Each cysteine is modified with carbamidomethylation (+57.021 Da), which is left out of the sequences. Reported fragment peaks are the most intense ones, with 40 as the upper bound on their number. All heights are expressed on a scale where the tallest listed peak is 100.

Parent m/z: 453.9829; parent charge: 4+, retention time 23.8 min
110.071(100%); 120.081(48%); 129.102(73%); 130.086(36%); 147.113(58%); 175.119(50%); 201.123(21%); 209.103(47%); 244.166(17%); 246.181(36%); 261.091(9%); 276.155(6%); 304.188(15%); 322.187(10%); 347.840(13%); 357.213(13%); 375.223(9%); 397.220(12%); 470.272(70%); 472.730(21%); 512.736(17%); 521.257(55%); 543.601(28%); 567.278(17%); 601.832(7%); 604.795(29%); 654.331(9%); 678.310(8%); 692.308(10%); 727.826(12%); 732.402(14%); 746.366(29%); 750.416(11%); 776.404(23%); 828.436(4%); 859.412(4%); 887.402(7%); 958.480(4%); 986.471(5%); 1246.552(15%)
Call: LAHCEELRAQVMEVK - 99%
Modifications: only the fixed ones
Molecular formula: C76H129N23O24S2
Calculated monoisotopic mass: 1811.9022 Da
Explained intensity: 54%
Cleavages seen: 9 of 14
Organism: Homo sapiens
Observed mass: 1811.902 Da
Residues the ladder does not order: C4-E5, E6-Q10
Peaks accounted for: 110.07 is imm H, 129.10 is y1-H2O, 130.09 is y1-NH3, 147.11 is y1, 246.18 is y2, 322.19 is b3, 357.21 is y3-H2O, 375.22 is y3, 470.27 is int(ELRA), 543.60 is y13+++, 567.28 is y14+++, 601.83 is y10++, 604.80 is b10++, 654.33 is b11++, 746.37 is y12++

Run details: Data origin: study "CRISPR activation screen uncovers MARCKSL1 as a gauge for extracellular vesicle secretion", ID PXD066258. This sample is of Homo sapiens origin. Proteolytic enzyme: trypsin. Tandem mass spectra were obtained by HCD.